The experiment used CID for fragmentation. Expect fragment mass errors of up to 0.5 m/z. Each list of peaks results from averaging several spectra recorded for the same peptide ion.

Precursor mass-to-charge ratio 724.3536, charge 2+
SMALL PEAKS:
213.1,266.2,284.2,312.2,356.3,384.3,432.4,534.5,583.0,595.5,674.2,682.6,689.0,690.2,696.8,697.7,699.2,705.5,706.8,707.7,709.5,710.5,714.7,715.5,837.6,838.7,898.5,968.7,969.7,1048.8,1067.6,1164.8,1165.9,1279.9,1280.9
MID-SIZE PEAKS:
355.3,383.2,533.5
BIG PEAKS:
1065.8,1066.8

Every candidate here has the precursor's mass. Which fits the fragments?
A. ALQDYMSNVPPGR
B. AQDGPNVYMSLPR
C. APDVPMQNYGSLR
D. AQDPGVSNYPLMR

C: APDVPMQNYGSLR. Matched b and y ion counts: 1 for A, 4 for B, 14 for C and 1 for D.

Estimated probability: 0.99
Annotation:
- y4, 432.4
- y5, 595.5
- y6, 709.5
- y7, 837.6
- y8, 968.7
- y9, 1065.8
- y9^2+, 533.5
- y10, 1164.8
- y10^2+, 583.0
- y11, 1279.9
- y12^2+, 689.0
- b3, 284.2
- b4, 383.2
- a4 or y6^2+, 355.3
- b4 13C, 384.3
- y6 13C, 710.5
- y7 13C, 838.7
- y8 13C, 969.7
- y9 13C, 1066.8
- y10 13C, 1165.9
- y11 13C, 1280.9